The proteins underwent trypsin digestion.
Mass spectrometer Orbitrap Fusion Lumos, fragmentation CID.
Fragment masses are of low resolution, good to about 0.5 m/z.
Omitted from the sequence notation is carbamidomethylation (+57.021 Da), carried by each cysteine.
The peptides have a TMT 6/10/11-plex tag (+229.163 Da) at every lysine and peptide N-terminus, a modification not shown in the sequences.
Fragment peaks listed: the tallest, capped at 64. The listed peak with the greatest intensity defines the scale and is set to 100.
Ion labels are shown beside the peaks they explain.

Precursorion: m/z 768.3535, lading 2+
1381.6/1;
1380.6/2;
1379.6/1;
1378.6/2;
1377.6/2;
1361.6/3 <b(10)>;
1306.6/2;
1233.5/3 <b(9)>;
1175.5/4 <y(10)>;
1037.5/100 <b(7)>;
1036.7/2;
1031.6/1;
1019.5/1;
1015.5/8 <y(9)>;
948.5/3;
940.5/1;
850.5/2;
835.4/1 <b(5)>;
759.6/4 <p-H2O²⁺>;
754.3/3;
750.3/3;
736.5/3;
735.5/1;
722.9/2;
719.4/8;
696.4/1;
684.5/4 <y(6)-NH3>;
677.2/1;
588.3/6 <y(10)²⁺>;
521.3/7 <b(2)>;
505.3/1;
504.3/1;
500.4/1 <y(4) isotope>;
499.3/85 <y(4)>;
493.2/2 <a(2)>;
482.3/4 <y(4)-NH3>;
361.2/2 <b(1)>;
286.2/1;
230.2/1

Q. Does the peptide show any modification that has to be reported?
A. No modification to report.

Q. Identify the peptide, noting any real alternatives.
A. MCPGCSDPVQR
P(correct): 99%
Other possibilities: none close

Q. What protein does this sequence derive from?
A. E3 ubiquitin-protein ligase Hakai (CBLL1, Q75N03), residues 144 to 154.

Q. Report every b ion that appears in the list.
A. b1, b2, b5, b7, b9 and b10.

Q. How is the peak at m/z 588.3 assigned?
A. m/z 588.3 = y(10)²⁺; the last 10 residues (CPGCSDPVQR), charge 2+.